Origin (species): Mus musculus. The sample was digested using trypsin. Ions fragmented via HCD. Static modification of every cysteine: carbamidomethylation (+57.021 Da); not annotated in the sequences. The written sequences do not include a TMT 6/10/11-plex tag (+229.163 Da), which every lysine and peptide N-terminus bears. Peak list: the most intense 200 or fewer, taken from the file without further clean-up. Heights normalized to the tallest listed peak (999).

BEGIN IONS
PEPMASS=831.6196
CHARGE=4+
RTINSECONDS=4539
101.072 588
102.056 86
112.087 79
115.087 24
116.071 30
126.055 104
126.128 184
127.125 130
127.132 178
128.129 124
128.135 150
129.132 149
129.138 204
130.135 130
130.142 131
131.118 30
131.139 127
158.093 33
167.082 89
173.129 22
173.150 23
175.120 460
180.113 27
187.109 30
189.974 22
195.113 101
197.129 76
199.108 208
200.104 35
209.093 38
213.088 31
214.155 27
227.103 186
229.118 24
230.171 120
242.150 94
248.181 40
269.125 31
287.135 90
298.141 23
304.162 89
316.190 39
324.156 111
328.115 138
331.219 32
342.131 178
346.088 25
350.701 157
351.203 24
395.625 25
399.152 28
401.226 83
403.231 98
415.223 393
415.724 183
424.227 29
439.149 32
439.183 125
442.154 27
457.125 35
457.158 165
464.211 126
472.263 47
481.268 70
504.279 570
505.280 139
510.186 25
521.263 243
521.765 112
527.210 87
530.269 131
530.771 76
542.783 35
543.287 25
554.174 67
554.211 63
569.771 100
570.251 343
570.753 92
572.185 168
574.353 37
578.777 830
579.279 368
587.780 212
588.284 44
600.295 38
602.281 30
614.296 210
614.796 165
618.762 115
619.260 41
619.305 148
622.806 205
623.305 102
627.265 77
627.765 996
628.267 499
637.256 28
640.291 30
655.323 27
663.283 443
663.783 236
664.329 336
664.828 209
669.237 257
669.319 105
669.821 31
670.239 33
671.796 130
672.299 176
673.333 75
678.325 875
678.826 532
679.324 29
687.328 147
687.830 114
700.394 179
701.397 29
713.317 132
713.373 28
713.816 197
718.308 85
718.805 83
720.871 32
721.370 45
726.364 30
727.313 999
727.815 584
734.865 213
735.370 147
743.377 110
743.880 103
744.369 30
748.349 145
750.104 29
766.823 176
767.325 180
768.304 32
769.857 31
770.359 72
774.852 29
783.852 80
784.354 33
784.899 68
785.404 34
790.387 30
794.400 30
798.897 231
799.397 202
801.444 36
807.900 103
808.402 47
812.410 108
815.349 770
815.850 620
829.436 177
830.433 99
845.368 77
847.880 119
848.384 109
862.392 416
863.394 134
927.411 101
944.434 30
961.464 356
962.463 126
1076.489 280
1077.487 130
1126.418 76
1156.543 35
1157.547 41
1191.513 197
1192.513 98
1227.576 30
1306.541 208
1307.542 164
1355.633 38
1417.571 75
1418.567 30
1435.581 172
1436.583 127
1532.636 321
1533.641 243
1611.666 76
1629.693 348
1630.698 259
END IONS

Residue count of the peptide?
Length: 27 residues.

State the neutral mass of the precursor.
In daltons, 3322.449, from (m/z − 1.00728) × 4.

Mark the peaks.
175.120 [y(1) +R], 304.162 [y(2) +E], 403.231 [y(3) +V], 504.279 [y(4) +T], 619.305 [y(5) +D], 748.349 [y(6) +E], 862.392 [y(7) +N], 961.464 [y(8) +V], 1076.489 [y(9) +D], 1191.513 [y(10) +D], 1306.541 [y(11) +D], 1435.581 [y(12) +E], 1532.636 [y(13) +P], 766.823 [y(13)²⁺], 1629.693 [y(14) +P], 815.349 [y(14)²⁺], 331.219 [b(1) +T], 574.353 [b(3) +SR], 316.190 [b(4)²⁺ +G], 927.411 [b(6) +S[Phospho]E], 464.211 [b(6)²⁺], 570.251 [b(8)²⁺ +PD], 627.765 [b(9)²⁺ +D], 663.283 [b(10)²⁺ +A], 727.313 [b(11)²⁺ +Q], 783.852 [b(12)²⁺ +L], 847.880 [b(13)²⁺ +Q], 158.093 [y(1)-NH3], 287.135 [y(2)-NH3], 602.281 [y(5)-NH3], 845.368 [y(7)-NH3], 944.434 [y(8)-NH3], 1417.571 [y(12)-H2O], 1611.666 [y(14)-H2O], 700.394 [b(5)-H3PO4], 350.701 [b(5)-H3PO4²⁺], 829.436 [b(6)-H3PO4], 415.223 [b(6)-H3PO4²⁺], 521.263 [b(8)-H3PO4²⁺], 1156.543 [b(9)-H3PO4], 578.777 [b(9)-H3PO4²⁺], 618.762 [b(9)-H2O²⁺], 1227.576 [b(10)-H3PO4], 614.296 [b(10)-H3PO4²⁺], 1355.633 [b(11)-H3PO4], 678.325 [b(11)-H3PO4²⁺], 734.865 [b(12)-H3PO4²⁺], 774.852 [b(12)-H2O²⁺], 798.897 [b(13)-H3PO4²⁺], 195.113 [internal PP], 199.108 [internal EP-CO], 200.104 [internal AQ], 209.093 [internal EP-H2O], 213.088 [internal PD], 214.155 [internal QL-CO], 227.103 [internal EP], 229.118 [internal VE], 242.150 [internal QL], 324.156 [internal PPE], 328.115 [internal PDD], 342.131 [internal EPD], 346.088 [internal DDD], 399.152 [internal PDDA], 439.183 [internal PPED], 457.158 [internal EPDD], 527.210 [internal PDDAQ], 554.211 [internal PPEDD], 572.185 [internal PEDDD], 640.291 [internal PDDAQL], 669.237 [internal PPEDDD], 101.072 [imm Q], 102.056 [imm E], 112.087 [imm R-NH3], 230.171 [intact tag], 126.128 [reporter ion], 127.125 [reporter ion], 127.132 [reporter ion], 128.129 [reporter ion], 128.135 [reporter ion], 129.132 [reporter ion], 129.138 [reporter ion], 130.135 [reporter ion], 130.142 [reporter ion], 131.139 [reporter ion], 351.203 [b(5)-H3PO4²⁺ M+1], 415.724 [b(6)-H3PO4²⁺ M+1], 505.280 [y(4) M+1], 521.765 [b(8)-H3PO4²⁺ M+1], 570.753 [b(8)²⁺ M+1], 579.279 [b(9)-H3PO4²⁺ M+1], 614.796 [b(10)-H3PO4²⁺ M+1], 619.260 [b(9)-H2O²⁺ M+1], 628.267 [b(9)²⁺ M+1], 663.783 [b(10)²⁺ M+1], 670.239 [internal PPEDDD M+1], 678.826 [b(11)-H3PO4²⁺ M+1], 679.324 [b(11)-H3PO4²⁺ M+2], 701.397 [b(5)-H3PO4 M+1], 727.815 [b(11)²⁺ M+1], 735.370 [b(12)-H3PO4²⁺ M+1], 767.325 [y(13)²⁺ M+1], 784.354 [b(12)²⁺ M+1], 799.397 [b(13)-H3PO4²⁺ M+1], 815.850 [y(14)²⁺ M+1], 830.433 [b(6)-H3PO4 M+1], 848.384 [b(13)²⁺ M+1], 863.394 [y(7) M+1], 962.463 [y(8) M+1], 1077.487 [y(9) M+1], 1157.547 [b(9)-H3PO4 M+1], 1192.513 [y(10) M+1], 1307.542 [y(11) M+1], 1418.567 [y(12)-H2O M+1], 1436.583 [y(12) M+1], 1533.641 [y(13) M+1], 1630.698 [y(14) M+1]

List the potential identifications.
TSRGS[Phospho]EPDDAQLQPPEDDDVNEDTVER (prob. 90%)

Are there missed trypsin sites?
1 altogether: after R3.

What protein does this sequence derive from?
RELT-like protein 2 (Rell2, Q8BRJ3), residues 48 to 74.